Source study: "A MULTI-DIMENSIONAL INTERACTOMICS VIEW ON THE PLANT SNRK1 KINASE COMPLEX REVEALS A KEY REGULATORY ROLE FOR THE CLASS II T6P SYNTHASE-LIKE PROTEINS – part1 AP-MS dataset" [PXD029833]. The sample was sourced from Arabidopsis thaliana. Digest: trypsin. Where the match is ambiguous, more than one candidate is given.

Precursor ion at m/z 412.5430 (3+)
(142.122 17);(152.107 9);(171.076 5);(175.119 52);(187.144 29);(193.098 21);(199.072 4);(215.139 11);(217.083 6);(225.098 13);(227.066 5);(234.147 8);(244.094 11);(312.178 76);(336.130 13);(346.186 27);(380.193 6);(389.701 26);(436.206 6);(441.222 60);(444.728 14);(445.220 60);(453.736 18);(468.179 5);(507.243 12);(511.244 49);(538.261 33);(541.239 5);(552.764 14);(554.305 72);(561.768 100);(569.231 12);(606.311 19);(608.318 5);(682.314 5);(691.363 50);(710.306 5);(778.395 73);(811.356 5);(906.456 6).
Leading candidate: LTDQSHIEHR, 0.99
Modifications: none; Elemental formula: C51H82N18O18; Precursor error: +1.4 ppm; Matched intensity: 79%; Bond coverage: 9 of 9; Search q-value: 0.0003; Precursor neutral mass: 1234.607 Da
Fragment assignments: {"y1": 175.12, "a2": 187.14, "int. TD-H2O": 199.07, "b2": 215.14, "int. TD": 217.08, "int. SH": 225.10, "int. DQ": 244.09, "y2": 312.18, "y5²⁺": 346.19, "int. HIE": 380.19, "y6²⁺": 389.70, "y3": 441.22, "y7-H2O²⁺": 444.73, "y7-NH3²⁺": 445.22, "y8²⁺": 511.24, "y9-H2O²⁺": 552.76, "y4": 554.31, "y9²⁺": 561.77, "b6": 682.31, "y5": 691.36, "y6": 778.40, "y7": 906.46}